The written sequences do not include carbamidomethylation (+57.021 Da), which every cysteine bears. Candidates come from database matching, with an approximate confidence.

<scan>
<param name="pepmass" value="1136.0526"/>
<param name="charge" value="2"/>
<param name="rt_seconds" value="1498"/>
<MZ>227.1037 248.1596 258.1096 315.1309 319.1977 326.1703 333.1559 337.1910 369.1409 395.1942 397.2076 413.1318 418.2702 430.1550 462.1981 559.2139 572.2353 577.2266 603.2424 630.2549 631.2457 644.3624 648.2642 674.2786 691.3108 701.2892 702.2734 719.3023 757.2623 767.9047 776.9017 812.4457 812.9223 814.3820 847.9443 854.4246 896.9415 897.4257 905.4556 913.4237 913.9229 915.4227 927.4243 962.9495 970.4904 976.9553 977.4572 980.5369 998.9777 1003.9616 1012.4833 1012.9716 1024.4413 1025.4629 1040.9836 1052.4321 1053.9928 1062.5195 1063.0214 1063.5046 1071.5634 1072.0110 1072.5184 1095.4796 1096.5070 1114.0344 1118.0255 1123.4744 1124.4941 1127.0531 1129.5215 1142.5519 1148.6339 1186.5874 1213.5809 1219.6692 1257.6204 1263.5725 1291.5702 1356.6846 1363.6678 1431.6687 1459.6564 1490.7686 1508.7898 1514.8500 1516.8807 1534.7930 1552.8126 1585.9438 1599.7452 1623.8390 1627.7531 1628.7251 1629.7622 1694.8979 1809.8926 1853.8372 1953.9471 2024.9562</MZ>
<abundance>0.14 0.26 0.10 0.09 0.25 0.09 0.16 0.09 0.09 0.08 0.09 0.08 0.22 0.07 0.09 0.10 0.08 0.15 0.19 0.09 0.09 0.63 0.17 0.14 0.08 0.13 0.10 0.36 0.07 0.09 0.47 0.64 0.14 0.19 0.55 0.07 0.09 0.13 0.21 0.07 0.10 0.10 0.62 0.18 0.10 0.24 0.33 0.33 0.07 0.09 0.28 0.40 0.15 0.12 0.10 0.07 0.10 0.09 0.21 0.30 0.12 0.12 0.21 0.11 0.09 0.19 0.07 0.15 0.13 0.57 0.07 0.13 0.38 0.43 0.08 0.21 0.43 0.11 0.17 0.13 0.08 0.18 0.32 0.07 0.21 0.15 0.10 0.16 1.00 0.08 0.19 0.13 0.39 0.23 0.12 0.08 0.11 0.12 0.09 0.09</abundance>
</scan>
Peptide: unknown

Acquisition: The digest was prepared with trypsin. Peptides were fragmented with HCD and the spectra were recorded on Orbitrap Exploris 240.